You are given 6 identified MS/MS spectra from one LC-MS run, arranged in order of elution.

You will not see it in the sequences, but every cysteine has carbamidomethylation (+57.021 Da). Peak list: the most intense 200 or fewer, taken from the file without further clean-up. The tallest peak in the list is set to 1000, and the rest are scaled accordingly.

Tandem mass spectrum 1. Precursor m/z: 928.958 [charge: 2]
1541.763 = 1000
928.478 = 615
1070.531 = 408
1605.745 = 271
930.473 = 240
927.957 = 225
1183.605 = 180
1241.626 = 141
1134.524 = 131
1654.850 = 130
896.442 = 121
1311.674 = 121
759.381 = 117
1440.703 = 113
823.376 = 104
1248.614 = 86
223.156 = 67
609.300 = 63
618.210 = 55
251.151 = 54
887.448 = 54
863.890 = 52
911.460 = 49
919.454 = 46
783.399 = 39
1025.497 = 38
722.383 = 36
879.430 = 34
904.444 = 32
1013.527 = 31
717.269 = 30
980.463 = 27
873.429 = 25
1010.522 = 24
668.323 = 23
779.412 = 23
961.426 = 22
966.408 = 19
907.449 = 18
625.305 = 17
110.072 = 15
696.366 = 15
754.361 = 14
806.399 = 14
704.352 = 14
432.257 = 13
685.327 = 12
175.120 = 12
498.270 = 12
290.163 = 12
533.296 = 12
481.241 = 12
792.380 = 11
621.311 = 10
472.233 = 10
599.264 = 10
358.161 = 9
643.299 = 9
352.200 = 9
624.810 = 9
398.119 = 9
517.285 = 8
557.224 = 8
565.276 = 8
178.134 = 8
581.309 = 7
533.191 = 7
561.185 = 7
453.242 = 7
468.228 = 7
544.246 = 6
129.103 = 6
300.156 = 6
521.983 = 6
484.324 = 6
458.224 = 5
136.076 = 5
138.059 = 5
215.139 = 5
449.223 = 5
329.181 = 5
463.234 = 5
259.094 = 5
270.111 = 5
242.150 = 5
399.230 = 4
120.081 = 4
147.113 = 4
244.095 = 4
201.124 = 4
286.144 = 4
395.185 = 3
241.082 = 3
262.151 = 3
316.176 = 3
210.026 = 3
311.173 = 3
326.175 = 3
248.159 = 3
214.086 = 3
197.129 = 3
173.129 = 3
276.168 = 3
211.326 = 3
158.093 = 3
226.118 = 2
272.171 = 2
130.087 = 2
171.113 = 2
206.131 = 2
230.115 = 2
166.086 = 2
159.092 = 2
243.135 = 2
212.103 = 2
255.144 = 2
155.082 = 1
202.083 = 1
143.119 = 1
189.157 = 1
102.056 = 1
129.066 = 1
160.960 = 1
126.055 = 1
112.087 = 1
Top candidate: HITEQIGM(ox)FSYTGLSR with an M+1 precursor 0.99
Mods: oxidation on M8
Backbone bonds with an ion: 11 of 15
Observed mass: 1855.901 Da (M+1 peak)
Interpreted peaks:
imm(E)	102.056
imm(H)	110.072
imm(R-NH3)	112.087
imm(F)	120.081
imm(Y)	136.076
y1-NH3	158.093
y1	175.120
a2	223.156
b2	251.151
y2	262.151
b3	352.200
y4	432.257
a4	453.242
b4-H2O	463.234
b4	481.241
b5	609.300
y6	696.366
b6	722.383
b7	779.412
y7	783.399
parent-H2O++	919.454
y10-CH4SO	1070.531
y10	1134.524
y11-CH4SO	1183.605
y12-CH4SO	1311.674
y13-CH4SO	1440.703
y14-CH4SO	1541.763
y14	1605.745
y15-CH4SO	1654.850

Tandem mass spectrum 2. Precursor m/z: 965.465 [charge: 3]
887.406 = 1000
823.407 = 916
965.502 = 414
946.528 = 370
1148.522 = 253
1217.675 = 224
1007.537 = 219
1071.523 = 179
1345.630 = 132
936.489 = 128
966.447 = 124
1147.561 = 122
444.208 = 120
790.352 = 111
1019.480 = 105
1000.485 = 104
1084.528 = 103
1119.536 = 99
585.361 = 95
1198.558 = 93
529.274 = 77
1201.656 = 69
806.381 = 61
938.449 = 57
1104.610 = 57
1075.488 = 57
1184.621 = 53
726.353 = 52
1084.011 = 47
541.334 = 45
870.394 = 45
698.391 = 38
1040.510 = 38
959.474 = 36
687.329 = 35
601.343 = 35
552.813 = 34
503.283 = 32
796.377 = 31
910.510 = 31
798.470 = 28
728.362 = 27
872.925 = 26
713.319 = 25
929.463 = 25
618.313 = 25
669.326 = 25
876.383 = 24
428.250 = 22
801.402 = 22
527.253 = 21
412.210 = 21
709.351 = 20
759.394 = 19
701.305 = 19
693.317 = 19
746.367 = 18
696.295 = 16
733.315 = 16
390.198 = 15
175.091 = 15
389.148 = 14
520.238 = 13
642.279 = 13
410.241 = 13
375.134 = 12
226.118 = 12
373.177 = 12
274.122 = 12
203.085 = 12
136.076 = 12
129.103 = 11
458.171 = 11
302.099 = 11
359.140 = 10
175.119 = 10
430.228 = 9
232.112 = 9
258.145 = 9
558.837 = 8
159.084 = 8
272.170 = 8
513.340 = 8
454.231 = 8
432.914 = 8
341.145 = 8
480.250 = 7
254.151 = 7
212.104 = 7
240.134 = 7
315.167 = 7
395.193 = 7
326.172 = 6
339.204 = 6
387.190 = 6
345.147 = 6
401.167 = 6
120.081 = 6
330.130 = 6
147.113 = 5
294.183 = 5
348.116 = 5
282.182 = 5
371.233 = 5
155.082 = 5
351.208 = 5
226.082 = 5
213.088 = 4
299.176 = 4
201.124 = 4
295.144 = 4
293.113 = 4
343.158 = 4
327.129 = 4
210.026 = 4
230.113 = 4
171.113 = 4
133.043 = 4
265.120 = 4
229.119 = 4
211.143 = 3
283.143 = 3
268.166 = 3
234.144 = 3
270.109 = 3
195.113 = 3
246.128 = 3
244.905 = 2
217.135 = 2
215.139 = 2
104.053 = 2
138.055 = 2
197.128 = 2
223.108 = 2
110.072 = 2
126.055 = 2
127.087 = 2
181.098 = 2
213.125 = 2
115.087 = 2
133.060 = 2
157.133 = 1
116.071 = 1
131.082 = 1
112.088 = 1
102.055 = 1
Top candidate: ADKLISAVENETYDCIAIPGGM(ox)PGAER with an M+1 precursor 0.85 or something else 0.15
Mods: oxidation on M22
Backbone bonds with an ion: 11 of 26
Observed mass: 2893.373 Da (M+1 peak)
Interpreted peaks:
imm(E)	102.055
imm(M)	104.053
imm(R-NH3)	112.088
imm(C(cam))	133.043
imm(Y)	136.076
y1	175.119
int(PGG)	212.104
int(PGA)	226.118
int(SAV-H2O)	240.134
int(SAV)	258.145
int(IPG)	268.166
int(AIP)	282.182
b3	315.167
int(AIPG)	339.204
int(VEN)	343.158
int(PGGM(ox))	359.140
int(SAVE)	387.190
int(DCI)	389.148
b4-H2O	410.241
y9-CH4SO++	412.210
b4	428.250
y9++	444.208
a5	513.340
y5	529.274
b5	541.334
b13-NH3++	709.351
y8-CH4SO	726.353
y8	790.352
b8	798.470
y9-CH4SO	823.407
y9	887.406
y10-CH4SO	936.489
b17-H2O++	938.449
y10	1000.485
y11	1071.523
y12	1184.621
y25-NH3++	1345.630

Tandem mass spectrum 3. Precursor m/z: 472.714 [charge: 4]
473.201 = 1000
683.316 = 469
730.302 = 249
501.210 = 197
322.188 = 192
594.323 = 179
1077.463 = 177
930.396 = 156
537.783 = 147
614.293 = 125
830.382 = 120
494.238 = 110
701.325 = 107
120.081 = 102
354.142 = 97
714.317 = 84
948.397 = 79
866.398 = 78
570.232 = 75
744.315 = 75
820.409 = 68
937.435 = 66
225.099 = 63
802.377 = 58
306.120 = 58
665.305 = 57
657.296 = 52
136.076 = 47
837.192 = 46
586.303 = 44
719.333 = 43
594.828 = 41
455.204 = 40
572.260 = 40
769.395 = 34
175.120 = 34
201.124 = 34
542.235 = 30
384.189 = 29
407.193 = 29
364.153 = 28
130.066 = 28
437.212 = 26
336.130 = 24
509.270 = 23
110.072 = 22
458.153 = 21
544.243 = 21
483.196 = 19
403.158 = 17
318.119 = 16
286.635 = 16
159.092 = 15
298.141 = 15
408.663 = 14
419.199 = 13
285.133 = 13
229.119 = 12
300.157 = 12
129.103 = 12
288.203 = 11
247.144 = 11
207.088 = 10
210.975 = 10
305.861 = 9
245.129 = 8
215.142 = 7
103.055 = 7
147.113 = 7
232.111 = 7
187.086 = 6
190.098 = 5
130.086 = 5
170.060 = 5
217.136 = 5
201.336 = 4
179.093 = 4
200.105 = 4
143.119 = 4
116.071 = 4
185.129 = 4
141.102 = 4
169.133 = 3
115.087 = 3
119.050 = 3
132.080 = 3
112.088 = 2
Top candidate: KYDLEAWFPGYGDFR with an aluminium ion in place of three protons (+23.958 Da) (unlocalised) 0.90
Observed mass: 1886.827 Da
Interpreted peaks:
imm(R-NH3)	112.088
imm(F)	120.081
imm(Y)	136.076
imm(W)	159.092
y1	175.120
y2	322.188
b6-NH3++	364.153
b3	407.193
y3-H2O	419.199
y3	437.212
y4	494.238
y5	657.296
y6	714.317
b6	744.315
b7	930.396
b8	1077.463

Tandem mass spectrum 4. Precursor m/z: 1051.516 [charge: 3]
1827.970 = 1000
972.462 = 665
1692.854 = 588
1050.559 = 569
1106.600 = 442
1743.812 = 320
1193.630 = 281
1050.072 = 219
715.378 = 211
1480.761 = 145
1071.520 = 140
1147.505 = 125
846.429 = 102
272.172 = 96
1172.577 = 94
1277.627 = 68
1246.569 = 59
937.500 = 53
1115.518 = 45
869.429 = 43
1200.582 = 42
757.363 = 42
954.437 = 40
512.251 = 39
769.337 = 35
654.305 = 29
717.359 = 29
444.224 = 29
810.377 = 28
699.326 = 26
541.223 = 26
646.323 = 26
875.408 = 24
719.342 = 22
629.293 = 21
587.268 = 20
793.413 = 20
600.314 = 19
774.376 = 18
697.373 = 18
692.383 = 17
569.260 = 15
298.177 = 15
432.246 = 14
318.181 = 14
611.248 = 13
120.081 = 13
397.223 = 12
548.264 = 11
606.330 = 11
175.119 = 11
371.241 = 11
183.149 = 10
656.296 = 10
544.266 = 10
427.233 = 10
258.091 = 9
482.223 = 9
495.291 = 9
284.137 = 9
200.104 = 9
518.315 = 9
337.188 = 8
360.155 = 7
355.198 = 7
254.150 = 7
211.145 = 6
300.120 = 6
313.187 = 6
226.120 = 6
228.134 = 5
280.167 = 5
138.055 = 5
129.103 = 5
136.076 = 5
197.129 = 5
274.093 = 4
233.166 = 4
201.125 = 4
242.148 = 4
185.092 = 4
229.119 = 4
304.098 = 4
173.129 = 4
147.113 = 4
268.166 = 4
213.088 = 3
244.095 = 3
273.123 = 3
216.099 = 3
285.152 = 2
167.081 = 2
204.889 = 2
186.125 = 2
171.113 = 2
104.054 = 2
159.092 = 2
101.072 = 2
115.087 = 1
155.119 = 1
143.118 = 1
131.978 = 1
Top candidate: LLSM(ox)ANAGPNTNGSQFFITTVPCPWLDGK 0.90
Mods: oxidation on M4
Backbone bonds with an ion: 10 of 28
Observed mass: 3151.526 Da
Interpreted peaks:
imm(Q)	101.072
imm(M)	104.054
imm(F)	120.081
y1-H2O	129.103
y1	147.113
imm(W)	159.092
y2-H2O	186.125
int(AGP)	226.120
int(TVP-H2O)	280.167
int(TVP)	298.177
int(PWL)	397.223
y4	432.246
int(PWLD)	512.251
int(PCPW)	541.223
y5-H2O	600.314
b6-NH3	629.293
b6	646.323
int(PCPWL)	654.305
y6-H2O	697.373
y6	715.378
b7	717.359
int(PCPWLD)	769.337
b8	774.376
y7	875.408
y8	972.462
y9	1071.520
y10	1172.577

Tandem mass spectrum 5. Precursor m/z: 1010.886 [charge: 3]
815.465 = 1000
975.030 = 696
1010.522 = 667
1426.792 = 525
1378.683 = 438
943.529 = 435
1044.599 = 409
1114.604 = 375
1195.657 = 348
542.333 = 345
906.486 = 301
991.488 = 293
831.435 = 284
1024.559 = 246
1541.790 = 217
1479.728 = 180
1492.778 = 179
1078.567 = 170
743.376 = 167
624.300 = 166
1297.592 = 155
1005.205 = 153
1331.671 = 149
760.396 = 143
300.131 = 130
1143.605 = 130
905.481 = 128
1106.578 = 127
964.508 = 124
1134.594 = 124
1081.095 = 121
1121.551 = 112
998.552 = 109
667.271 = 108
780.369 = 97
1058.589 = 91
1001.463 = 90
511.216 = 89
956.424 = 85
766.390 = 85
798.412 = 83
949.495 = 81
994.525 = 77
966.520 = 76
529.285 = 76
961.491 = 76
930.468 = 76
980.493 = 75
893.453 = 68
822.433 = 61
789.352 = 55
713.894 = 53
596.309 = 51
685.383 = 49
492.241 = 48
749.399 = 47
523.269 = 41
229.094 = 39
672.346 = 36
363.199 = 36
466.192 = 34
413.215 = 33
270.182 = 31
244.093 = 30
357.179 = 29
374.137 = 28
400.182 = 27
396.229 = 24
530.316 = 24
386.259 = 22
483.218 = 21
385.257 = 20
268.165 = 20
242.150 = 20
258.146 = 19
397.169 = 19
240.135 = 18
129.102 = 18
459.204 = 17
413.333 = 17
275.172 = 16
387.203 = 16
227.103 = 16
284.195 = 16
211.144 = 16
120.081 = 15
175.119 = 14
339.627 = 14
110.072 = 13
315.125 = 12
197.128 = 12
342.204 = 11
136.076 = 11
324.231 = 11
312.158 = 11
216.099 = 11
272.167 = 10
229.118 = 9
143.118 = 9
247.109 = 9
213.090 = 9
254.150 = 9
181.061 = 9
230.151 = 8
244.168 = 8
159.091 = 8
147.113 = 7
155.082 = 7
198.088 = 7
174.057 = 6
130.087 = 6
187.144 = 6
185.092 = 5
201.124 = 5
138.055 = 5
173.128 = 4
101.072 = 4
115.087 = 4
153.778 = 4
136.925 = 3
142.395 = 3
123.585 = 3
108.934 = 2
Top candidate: QDLGNIDILVHSLANGPEVTKPLLETSR with an M+1 precursor 0.90
Mods: none
Backbone bonds with an ion: 13 of 27
Observed mass: 3029.636 Da (M+1 peak)
Interpreted peaks:
a1	101.072
imm(H)	110.072
y1	175.119
a2	216.099
b2	244.093
int(IDI)	342.204
b3	357.179
y3	363.199
b4-NH3	397.169
int(DLGN)	400.182
y4	492.241
b5-NH3	511.216
b6-NH3	624.300
y12++	685.383
y13++	713.894
y7	815.465
b16-NH3++	822.433
y17++	906.486
b9-H2O	964.508
y18-NH3++	966.520
y18++	975.030
y19++	1024.559
y9	1044.599
y20++	1081.095
y13	1426.792

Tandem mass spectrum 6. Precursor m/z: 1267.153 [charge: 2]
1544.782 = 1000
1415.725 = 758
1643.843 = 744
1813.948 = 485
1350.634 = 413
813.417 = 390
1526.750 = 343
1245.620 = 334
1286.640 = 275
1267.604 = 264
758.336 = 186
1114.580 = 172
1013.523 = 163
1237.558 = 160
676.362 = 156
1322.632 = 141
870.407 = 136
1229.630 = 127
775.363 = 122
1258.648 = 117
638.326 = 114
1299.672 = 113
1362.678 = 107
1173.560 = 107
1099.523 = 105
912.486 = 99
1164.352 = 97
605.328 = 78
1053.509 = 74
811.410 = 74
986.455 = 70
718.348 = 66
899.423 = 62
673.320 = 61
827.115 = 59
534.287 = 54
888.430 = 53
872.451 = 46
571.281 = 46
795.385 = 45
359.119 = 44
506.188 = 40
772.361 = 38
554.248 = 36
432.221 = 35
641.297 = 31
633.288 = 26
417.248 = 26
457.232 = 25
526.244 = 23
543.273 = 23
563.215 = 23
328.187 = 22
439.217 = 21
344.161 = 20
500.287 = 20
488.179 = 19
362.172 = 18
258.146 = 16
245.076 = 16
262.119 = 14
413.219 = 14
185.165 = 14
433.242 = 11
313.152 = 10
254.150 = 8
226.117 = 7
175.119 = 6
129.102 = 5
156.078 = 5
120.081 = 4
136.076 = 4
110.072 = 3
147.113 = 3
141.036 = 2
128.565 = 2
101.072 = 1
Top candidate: VIDENFGLVEGLMTTVHAATGTQK with an M+2 precursor 0.99
Mods: none
Backbone bonds with an ion: 19 of 23
Observed mass: 2532.291 Da (M+2 peak)
Interpreted peaks:
imm(Q)	101.072
imm(H)	110.072
imm(F)	120.081
y1-H2O	129.102
y1	147.113
a2	185.165
int(DE)	245.076
y2-NH3	258.146
int(NF)	262.119
b3	328.187
int(DEN)	359.119
int(FGLV)	417.248
int(NFGL)	432.221
y4	433.242
b4-H2O	439.217
b4	457.232
int(DENF)	506.188
y5	534.287
b5-NH3	554.248
b5	571.281
y6	605.328
y7	676.362
b6	718.348
b7-NH3	758.336
b7	775.363
y8	813.417
b8	888.430
y9	912.486
y10	1013.523
b10-NH3	1099.523
y11	1114.580
b11	1173.560
y12	1245.620
b12	1286.640
y14	1415.725
y15-H2O	1526.750
y15	1544.782
y16	1643.843
y18	1813.948

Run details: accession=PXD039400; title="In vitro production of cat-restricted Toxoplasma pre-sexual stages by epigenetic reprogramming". Organisms in this study: Homo sapiens and Toxoplasma gondii RH. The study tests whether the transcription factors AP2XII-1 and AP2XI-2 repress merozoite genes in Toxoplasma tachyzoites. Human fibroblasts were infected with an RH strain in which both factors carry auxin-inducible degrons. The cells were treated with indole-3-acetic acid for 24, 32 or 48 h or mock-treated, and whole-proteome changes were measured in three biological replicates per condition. The proteins underwent trypsin digestion. Note that the instrument was Q Exactive HF.